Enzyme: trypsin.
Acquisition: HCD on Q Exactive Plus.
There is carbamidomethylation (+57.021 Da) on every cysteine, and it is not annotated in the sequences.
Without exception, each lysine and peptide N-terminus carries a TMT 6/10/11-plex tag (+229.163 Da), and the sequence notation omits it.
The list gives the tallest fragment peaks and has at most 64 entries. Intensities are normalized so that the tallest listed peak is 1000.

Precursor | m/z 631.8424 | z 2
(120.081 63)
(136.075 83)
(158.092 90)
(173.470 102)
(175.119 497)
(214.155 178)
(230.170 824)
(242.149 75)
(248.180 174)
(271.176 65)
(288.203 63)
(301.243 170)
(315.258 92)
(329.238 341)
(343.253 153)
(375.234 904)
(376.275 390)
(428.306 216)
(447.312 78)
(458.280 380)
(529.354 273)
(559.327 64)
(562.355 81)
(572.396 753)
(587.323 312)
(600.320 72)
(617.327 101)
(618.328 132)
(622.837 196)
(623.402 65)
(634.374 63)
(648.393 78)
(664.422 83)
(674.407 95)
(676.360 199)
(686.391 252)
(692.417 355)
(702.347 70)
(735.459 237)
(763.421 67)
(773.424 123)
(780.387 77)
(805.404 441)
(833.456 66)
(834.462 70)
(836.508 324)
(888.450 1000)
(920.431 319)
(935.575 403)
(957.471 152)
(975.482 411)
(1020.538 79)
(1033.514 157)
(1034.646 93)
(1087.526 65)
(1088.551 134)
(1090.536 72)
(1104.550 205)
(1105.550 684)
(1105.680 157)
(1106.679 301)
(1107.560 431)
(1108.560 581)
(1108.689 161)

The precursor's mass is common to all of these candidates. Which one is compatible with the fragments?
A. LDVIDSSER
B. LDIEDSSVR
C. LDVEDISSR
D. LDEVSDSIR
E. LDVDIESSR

Candidate D. Count the b and y ions that match: 6 for A, 6 for B, 7 for C, 13 for D and 6 for E.

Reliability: high
Labelled peaks: y1 175.12, y2 288.20, y3 375.23, y6 676.36, y7 805.40, y8 920.43, b1 343.25, b2 458.28, b3 587.32, b4 686.39, b5 773.42, b6 888.45, b7 975.48, y1-NH3 158.09, y2-NH3 271.18, b7-H2O 957.47, a1 315.26, a3 559.33, p-H2O^2+ 622.84, cleaved tag 230.17
Further peaks fit a co-eluting peptide: VVTYPVK [z=2] - y1 376.28, b2 428.31, b3 529.35, y3 572.40, b4 692.42, y4 735.46, y5 836.51, y6 935.58